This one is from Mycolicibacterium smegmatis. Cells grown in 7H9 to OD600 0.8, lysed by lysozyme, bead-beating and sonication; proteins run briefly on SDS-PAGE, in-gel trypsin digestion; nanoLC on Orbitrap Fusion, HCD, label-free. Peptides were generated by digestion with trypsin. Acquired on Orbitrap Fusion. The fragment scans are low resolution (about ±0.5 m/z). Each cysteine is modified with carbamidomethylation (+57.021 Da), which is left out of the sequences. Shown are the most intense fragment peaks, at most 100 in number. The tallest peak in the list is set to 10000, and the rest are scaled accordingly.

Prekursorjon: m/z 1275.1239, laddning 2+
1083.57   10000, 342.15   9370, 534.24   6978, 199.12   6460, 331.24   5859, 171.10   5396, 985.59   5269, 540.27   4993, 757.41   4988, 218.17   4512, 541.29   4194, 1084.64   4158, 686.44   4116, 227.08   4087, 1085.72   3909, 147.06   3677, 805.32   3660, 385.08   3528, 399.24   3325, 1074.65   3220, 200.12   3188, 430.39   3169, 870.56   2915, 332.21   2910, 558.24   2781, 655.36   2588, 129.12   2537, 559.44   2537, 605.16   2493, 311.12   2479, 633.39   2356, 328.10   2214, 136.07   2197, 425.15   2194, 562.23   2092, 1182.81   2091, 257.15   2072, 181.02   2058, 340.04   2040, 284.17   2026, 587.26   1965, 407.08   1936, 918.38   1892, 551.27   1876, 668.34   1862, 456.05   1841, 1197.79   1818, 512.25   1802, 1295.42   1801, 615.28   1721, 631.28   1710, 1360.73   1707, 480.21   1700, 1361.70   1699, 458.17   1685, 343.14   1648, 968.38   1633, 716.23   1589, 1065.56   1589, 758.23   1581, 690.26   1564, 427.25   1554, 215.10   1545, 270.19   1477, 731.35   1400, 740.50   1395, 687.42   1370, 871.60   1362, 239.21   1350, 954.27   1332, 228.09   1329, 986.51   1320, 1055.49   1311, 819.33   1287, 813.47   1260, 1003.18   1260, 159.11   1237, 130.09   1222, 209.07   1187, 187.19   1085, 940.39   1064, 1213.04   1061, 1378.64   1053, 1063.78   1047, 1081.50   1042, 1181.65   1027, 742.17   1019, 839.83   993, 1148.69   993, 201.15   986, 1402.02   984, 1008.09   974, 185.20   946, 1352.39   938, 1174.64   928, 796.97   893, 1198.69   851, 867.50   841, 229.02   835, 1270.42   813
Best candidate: GEPTPEDGYAGDYIVDIAQQVIAK (0.99)
PTMs: none | Error: -0.0 ppm | Cleavages seen: 14 of 23 | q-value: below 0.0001 | Protein: Arginine--tRNA ligase (argS, Q9X5M0) | Protein's organism: Mycolicibacterium smegmatis | Precursor neutral mass: 2548.233 Da
Annotated peaks: 129.12 [y1-H2O], 136.07 [Imm-Y], 147.06 [y1], 159.11 [a2], 187.19 [b2], 218.17 [y2], 284.17 [b3], 331.24 [y3], 385.08 [b4], 430.39 [y4], 540.27 [y5-H2O], 558.24 [y5], 686.44 [y6], 687.42 [y6 13C], 757.41 [y7], 758.23 [y7 13C], 870.56 [y8], 871.60 [y8 13C], 918.38 [a9], 985.59 [y9], 986.51 [y9 13C], 1197.79 [y11], 1198.69 [y11 13C], 1360.73 [y12], 1361.70 [y12 13C]